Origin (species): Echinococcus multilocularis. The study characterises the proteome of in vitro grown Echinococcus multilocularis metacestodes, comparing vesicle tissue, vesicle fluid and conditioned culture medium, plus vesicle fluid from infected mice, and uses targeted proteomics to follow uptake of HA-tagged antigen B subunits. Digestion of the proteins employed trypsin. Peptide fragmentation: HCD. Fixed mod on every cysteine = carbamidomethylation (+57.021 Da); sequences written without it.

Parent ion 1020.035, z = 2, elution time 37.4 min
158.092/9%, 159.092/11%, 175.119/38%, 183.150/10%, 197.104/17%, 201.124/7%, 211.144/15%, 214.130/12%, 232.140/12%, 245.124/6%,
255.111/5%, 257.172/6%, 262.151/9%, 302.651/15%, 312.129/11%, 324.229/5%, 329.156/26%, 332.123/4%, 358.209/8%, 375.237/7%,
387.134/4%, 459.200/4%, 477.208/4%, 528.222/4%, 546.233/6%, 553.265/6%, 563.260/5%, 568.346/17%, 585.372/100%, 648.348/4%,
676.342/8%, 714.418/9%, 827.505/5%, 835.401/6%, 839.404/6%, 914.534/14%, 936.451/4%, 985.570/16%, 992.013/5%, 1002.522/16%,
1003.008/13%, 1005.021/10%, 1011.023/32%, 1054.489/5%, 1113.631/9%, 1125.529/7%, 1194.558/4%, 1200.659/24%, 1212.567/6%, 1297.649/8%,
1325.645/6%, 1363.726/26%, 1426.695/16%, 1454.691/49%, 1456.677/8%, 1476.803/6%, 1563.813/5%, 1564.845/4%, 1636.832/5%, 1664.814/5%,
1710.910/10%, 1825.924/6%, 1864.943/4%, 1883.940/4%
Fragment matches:
y1: 175.119
y2: 262.151
y3: 375.237
y5: 585.372
y6: 714.418
y7: 827.505
y8: 914.534
y9: 985.570
y10: 1113.631
y11: 1200.659
y12: 1363.726
y13: 1476.803
y15: 1710.910
y16: 1825.924
b2: 214.130
b3: 329.156
b5: 563.260
b6: 676.342
b7: 839.404
b9: 1054.489
b10: 1125.529
b11: 1212.567
b12: 1325.645
b13: 1454.691
b15: 1664.814
b17: 1864.943
y1-NH3: 158.092
y2-NH3: 245.124
y3-NH3: 358.209
y5-NH3: 568.346
b2-NH3: 197.104
b3-NH3: 312.129
b4-NH3: 459.200
b5-NH3: 546.233
b11-H2O: 1194.558
a6: 648.348
a12: 1297.649
a13: 1426.695
a15: 1636.832
precursor-H2O(2+): 1011.023
internal PL-CO: 183.150
internal SI: 201.124
internal PL: 211.144
internal PLL: 324.229
What it could be:
- GRDFSIYSQASIEPLLSR | secure, 99%
Formula: C90H143N25O29
Theoretical neutral mass: 2038.0484 Da
Explained intensity: 80%
Bonds covered: 14 of 17
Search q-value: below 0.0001
Organism: Echinococcus multilocularis
Observed mass: 2038.055 Da